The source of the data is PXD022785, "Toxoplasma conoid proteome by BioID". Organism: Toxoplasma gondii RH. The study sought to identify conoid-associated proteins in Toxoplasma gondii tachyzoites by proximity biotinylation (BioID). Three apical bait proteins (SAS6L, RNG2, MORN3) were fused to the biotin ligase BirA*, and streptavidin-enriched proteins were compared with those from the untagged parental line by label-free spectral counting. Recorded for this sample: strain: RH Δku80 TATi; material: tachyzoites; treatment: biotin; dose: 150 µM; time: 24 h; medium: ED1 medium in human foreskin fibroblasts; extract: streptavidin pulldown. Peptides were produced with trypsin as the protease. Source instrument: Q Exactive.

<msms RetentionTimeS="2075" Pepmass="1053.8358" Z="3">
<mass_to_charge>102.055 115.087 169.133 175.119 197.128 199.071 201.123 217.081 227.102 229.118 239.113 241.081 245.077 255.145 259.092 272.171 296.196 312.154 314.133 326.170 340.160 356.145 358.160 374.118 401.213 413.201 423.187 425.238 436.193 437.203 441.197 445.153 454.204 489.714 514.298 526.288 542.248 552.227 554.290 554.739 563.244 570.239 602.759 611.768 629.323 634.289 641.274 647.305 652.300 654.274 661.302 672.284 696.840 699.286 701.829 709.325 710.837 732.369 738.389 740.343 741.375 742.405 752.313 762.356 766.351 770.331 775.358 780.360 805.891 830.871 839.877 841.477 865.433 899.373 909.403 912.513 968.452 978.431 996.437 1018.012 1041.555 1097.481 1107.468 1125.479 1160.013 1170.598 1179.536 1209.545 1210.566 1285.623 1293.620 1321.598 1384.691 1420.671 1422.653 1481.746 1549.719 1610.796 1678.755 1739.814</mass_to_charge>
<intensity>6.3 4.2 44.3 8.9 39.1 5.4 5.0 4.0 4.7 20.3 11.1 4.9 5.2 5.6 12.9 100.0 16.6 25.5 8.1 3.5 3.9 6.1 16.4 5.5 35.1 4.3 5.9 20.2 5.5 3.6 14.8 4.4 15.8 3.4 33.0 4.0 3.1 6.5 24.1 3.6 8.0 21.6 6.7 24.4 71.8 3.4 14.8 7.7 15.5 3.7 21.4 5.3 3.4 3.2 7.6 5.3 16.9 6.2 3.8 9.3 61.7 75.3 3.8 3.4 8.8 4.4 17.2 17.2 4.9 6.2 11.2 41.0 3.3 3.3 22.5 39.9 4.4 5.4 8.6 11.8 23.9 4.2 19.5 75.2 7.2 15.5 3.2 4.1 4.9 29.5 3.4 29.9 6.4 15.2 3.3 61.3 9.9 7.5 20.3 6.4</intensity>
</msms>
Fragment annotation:
y1	175.12
y2	272.17
y3	401.21
y4	514.30
y5	629.32
y6	742.41
y7	841.48
y8	912.51
y9	1041.56
y10	1170.60
y11	1285.62
y12	1384.69
y13	1481.75
y13++	741.38
y14	1610.80
y14++	805.89
y15	1739.81
y18++	1018.01
b2	239.11
b3	340.16
b4	454.20
b6	652.30
b7	709.33
b8	780.36
b9	909.40
b10	996.44
b11	1125.48
b11++	563.24
b12++	611.77
b13	1321.60
b13++	661.30
b14	1420.67
b14++	710.84
b15	1549.72
b15++	775.36
b16	1678.76
b16++	839.88
b22++	1160.01
b23++	1209.55
y2-NH3	255.15
y13-H2O++	732.37
b4-H2O	436.19
b6-H2O	634.29
b8-H2O	762.36
b10-H2O	978.43
b10-H2O++	489.71
b11-H2O	1107.47
b12-H2O++	602.76
b14-H2O++	701.83
b15-H2O++	766.35
b16-H2O++	830.87
a11	1097.48
int PV-CO	169.13
int PV	197.13
int ES-H2O	199.07
int VE-CO	201.12
int ES	217.08
int EP	227.10
int VE	229.12
int EE-H2O	241.08
int DE	245.08
int EE	259.09
int PVV	296.20
int PVD	312.15
int SEP	314.13
int EPV	326.17
int EEP	356.15
int VEE	358.16
int DEE	374.12
int SEPV	413.20
int EPVV	425.24
int EPVD	441.20
int DEEA	445.15
int PVDEE	570.24
int PVDEEA	641.27
imm. E	102.06
First choice: THTNPTGAESEPVVEEPVDEEAVIDLEPR - 0.99
Modifications: none; Elemental formula: C134H211N35O53; Calculated mass: 3158.4891 Da; Precursor mass error: -1.1 ppm; Share of listed intensity explained: 92%; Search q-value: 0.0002; Protein match: Uncharacterized protein (BN1205_014530, A0A0F7UMW0); Organism: Toxoplasma gondii; Neutral mass: 3158.486 Da